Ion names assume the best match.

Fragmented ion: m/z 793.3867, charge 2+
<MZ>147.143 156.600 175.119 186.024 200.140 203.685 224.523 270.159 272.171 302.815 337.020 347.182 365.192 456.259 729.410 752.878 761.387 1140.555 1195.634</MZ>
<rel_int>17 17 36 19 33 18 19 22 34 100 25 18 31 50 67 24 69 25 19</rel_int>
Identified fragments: 175.119 = y1; 272.171 = y2; 456.259 = y4; 365.192 = b3; 347.182 = b3-H2O; 200.140 = a2; 761.387 = prec-CH4SO 2+
Match: QVHNNSFM(+15.99)RPSPR
Estimated probability: 0.90
Alternative assignments: nothing close
Molecular formula: C66H104N24O20S
Theoretical neutral mass: 1584.7579 Da
Mass error: +0.6 ppm
Intensity explained: 42%
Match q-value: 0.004
Source protein: Cell shape-determining protein MreB (mreB, B4EX30)
Residues: 97-109
Residues whose order the peaks leave open: Q1-H3, N4-R9, P10-S11

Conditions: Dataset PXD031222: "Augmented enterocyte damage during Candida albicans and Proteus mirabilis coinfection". The study's record names Candida albicans and Proteus mirabilis HI4320. Experimental condition: strain: HI4320; medium: KBM cell culture medium; treatment: none (unconditioned medium); time: 5 h. Digestion of the proteins employed trypsin. Mass spectrometer used: Q Exactive HF.